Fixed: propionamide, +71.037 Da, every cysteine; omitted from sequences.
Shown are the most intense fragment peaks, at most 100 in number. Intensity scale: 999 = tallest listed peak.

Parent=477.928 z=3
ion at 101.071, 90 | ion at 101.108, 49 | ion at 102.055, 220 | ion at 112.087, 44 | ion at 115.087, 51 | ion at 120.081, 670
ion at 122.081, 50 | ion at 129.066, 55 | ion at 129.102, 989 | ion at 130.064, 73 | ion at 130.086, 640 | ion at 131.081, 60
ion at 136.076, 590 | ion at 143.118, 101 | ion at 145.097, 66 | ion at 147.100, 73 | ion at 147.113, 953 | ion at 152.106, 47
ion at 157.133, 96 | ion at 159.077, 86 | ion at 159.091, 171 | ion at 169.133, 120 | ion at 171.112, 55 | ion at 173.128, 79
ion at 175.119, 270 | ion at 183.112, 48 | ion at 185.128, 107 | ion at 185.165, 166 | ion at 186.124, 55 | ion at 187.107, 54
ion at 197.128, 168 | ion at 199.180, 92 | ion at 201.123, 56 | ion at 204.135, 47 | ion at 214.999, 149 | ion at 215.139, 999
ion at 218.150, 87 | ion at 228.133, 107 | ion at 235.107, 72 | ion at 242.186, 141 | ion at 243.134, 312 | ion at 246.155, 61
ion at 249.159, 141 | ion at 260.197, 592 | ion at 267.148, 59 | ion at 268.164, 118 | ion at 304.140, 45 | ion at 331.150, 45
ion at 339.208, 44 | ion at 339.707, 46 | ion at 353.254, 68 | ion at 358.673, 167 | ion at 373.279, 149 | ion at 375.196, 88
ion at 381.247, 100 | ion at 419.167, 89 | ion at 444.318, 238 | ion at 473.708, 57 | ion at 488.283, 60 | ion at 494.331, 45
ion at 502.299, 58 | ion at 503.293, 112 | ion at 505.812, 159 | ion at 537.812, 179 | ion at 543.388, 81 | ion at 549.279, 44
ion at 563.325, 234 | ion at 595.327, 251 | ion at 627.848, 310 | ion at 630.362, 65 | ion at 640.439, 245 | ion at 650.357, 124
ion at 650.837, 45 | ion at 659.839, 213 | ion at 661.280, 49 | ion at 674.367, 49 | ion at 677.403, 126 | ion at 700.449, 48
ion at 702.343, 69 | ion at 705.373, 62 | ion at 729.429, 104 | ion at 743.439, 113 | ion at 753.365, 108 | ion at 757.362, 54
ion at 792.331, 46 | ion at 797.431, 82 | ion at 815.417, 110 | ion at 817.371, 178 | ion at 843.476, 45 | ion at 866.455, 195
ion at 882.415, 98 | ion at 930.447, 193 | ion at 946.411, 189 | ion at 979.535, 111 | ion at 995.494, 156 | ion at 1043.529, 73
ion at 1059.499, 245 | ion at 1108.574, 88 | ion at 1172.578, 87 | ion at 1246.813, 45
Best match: LEDM(ox)RMPVALLK
Confidence: likely
Close rivals: LEDMRM(ox)PVALLK, long shot
These differ only in where the modification sits.
Precursor neutral mass: 1430.762 Da
Labelled peaks (first sequence): 101.108 imm(K), 102.055 imm(E), 112.087 imm(R-NH3), 129.102 y1-H2O, 130.086 y1-NH3, 147.113 y1, 215.139 a2, 242.186 y2-H2O, 243.134 b2, 260.197 y2, 268.164 internal-PVA, 331.150 b5++, 373.279 y3, 381.247 internal-PVAL, 444.318 y4, 494.331 internal-PVALL, 505.812 y9-CH4SO++, 537.812 y9++, 543.388 y5, 563.325 y10-CH4SO++, 595.327 y10++, 627.848 y11-CH4SO++, 640.439 y6, 650.837 y11-H2O++, 659.839 y11++, 792.331 b6, 995.494 b9-CH4SO, 1059.499 b9, 1108.574 b10-CH4SO, 1172.578 b10

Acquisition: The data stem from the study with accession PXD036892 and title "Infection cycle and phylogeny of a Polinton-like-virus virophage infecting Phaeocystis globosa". Recorded for this sample: method: Q Exactive HF. The proteins underwent trypsin digestion. The peptide ions were fragmented by HCD.